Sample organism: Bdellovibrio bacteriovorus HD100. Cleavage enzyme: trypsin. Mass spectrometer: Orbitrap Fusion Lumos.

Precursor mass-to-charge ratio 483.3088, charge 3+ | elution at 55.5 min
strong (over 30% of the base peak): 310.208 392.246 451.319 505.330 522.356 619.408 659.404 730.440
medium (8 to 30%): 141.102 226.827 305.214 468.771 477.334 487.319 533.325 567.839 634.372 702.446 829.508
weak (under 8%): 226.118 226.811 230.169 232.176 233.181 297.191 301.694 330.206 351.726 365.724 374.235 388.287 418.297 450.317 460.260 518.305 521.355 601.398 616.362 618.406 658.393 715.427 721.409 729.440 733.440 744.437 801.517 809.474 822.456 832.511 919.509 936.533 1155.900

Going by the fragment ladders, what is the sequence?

Precursor: m/z 483.3088; charge: 3+; neutral mass: 1446.905 Da.

Reading from the C-terminal end, the y series starts at water plus a proton (19.018):
y1 451.319: +432.301 = K(+304.21)
y2 522.356: +71.037 = A
y3 619.408: +97.052 = P
Delta mass, final y ion to intact peptide (MH+): 828.50 = unidentified residues

b series, N-terminal end first, starting from the mass of a proton (1.007):
b1 392.246: +391.239 = S with the terminal +304.21
b2 505.330: +113.084 = L/I
b4 659.404: +154.074 = maybe G + P; order not shown
b5 730.440: +71.036 = A
b6 829.508: +99.068 = V
Taking water and the last b ion from MH+ leaves 600.39 = unidentified residues

These singly charged ions give only part of the sequence: (+304.21)-SL{154.074}AVPAK(+304.21). Read L as L or I.

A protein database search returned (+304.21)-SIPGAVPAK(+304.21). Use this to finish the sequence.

- PG: calculated 154.074, observed 154.074
The peptide's calculated mass is 1446.906 Da.

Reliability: 0.99
Peaks accounted for: {"226.118": "PGA internal", "301.694": "y3-NH3++", "305.214": "intact tag", "310.208": "y3++", "392.246": "b1", "451.319": "y1", "477.334": "a2", "487.319": "b2-H2O", "505.330": "b2", "522.356": "y2", "601.398": "y3-H2O", "619.408": "y3", "659.404": "b4", "702.446": "a5", "730.440": "b5", "801.517": "a6", "829.508": "b6"}